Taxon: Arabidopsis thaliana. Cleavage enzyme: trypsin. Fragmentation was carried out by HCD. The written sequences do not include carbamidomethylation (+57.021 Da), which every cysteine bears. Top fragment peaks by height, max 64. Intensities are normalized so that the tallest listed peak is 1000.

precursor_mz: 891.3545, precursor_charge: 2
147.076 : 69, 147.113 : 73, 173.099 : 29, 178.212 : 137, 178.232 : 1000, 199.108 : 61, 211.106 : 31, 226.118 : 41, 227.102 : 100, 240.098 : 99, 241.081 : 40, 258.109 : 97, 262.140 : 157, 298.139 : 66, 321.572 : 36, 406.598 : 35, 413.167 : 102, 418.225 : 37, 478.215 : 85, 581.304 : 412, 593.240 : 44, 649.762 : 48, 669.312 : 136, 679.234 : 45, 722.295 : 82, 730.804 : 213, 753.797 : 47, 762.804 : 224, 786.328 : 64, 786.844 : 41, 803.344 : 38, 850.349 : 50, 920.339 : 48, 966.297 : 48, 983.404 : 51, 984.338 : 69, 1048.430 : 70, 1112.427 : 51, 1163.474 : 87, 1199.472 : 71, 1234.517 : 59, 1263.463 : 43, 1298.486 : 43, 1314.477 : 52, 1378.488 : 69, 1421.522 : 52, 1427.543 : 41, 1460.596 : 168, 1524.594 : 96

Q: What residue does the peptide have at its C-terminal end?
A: It is lysine (K).

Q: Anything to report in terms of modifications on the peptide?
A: Yes, the peptide is modified: oxidation on M8.

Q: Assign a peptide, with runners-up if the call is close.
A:
  EQPEADKM[Oxidation]DEDTDDK: 99%

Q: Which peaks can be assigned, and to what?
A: 147.113 -> y1, 240.098 -> b2-18, 241.081 -> b2-17, 258.109 -> b2, 262.140 -> y2, 298.139 -> internal-PEA, 413.167 -> internal-PEAD, 478.215 -> y4, 593.240 -> y5, 649.762 -> y11^2+, 730.804 -> y13-64^2+, 753.797 -> y13-18^2+, 762.804 -> y13^2+, 984.338 -> y8, 1112.427 -> y9, 1163.474 -> y10-64, 1298.486 -> y11, 1427.543 -> y12, 1460.596 -> y13-64, 1524.594 -> y13

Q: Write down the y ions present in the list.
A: y1, y2, y4, y5, y8, y9, y11, y12 and y13.

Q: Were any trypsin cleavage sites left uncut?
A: Cleavage was missed after K7, for a total of 1.

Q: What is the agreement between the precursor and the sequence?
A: That is an error of 0.0 ppm, since the calculated m/z is 891.3545.